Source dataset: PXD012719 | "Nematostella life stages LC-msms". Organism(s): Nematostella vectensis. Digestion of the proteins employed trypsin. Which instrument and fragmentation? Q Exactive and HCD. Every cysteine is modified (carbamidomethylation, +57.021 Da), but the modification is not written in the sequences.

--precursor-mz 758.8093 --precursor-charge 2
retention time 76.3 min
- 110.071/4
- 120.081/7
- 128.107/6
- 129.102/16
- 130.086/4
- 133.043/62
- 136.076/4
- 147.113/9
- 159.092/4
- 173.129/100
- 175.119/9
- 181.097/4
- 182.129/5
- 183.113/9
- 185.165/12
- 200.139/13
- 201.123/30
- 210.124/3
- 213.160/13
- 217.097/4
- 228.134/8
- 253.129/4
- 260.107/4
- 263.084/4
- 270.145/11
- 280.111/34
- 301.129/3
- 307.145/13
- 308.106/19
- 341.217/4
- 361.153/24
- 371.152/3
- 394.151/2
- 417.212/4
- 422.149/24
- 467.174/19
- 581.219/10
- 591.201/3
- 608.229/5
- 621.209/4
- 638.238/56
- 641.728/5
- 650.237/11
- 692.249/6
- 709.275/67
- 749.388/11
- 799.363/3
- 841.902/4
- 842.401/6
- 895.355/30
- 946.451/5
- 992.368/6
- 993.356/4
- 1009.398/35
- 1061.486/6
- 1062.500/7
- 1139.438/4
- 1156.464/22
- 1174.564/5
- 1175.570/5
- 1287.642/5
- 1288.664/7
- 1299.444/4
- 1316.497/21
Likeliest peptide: TVCFNWAGNCCK
P(correct): 99%
Next best: n/a
Modified residues: only the fixed ones; Elemental formula: C63H93N19O19S3; Mass error: -1.1 ppm; Share of listed intensity explained: 77%; Backbone bonds with an ion: 10 of 11; From protein: UMOD/GP2/OIT3-like D8C domain-containing protein (NEMVEDRAFT_v1g242253, A7S1S9); Position in protein: 521-532; Neutral mass: 1515.604 Da
Ion assignments: 147.113 [y(1)], 307.145 [y(2)], 467.174 [y(3)], 581.219 [y(4)], 638.238 [y(5)], 709.275 [y(6)], 895.355 [y(7)], 1009.398 [y(8)], 1156.464 [y(9)], 1316.497 [y(10)], 201.123 [b(2)], 361.153 [b(3)], 129.102 [y(1)-H2O], 130.086 [y(1)-NH3], 621.209 [y(5)-NH3], 692.249 [y(6)-NH3], 992.368 [y(8)-NH3], 1139.438 [y(9)-NH3], 650.237 [y(10)-NH3 2+], 183.113 [b(2)-H2O], 173.129 [a(2)], 260.107 [int VC], 280.111 [int CF-CO], 301.129 [int NW], 308.106 [int CF], 422.149 [int CFN], 608.229 [int CFNW], 120.081 [imm F], 133.043 [imm C(cam)], 159.092 [imm W]